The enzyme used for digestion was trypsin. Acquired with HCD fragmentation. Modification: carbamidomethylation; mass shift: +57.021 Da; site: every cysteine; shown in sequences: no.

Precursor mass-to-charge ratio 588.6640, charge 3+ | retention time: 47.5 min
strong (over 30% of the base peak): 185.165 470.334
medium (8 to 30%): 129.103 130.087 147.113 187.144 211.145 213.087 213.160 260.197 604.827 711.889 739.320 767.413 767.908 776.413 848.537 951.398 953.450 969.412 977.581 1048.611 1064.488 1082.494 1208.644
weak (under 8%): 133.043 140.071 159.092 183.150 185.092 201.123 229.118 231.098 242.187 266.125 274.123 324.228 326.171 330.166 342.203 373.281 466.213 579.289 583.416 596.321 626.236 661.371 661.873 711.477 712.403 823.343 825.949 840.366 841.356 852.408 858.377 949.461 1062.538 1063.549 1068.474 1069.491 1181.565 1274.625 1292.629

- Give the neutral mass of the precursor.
  Neutral mass = 3 × (m/z − 1.00728) = 1762.970 Da.

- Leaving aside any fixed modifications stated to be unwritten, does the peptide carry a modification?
  Nope.

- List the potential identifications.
  LVETLCAEHQIPLIK [confident]

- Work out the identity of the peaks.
  147.113 y1 | 260.197 y2 | 373.281 y3 | 187.144 y3++ | 470.334 y4 | 583.416 y5 | 711.477 y6 | 848.537 y7 | 977.581 y8 | 1048.611 y9 | 1208.644 y10 | 604.827 y10++ | 661.371 y11++ | 711.889 y12++ | 776.413 y13++ | 825.949 y14++ | 213.160 b2 | 342.203 b3 | 1181.565 b10 | 129.103 y1-H2O | 130.087 y1-NH3 | 242.187 y2-H2O | 767.413 y13-H2O++ | 767.908 y13-NH3++ | 185.165 a2 | 183.150 IP-CO internal | 201.123 VE-CO internal | 211.145 IP internal | 213.087 ET-H2O internal | 229.118 VE internal | 231.098 ET internal | 266.125 HQ internal | 274.123 LC internal | 324.228 IPL internal | 330.166 VET internal | 133.043 imm. C(cam) | 661.873 y11++ M+1

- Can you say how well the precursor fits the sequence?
  The deviation from the calculated m/z of 588.6623 is +2.8 ppm.

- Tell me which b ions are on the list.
  b2, b3 and b10.

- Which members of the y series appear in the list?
  y1, y2, y3, y4, y5, y6, y7, y8, y9, y10, y11, y12, y13 and y14.

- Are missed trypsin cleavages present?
  Zero missed sites.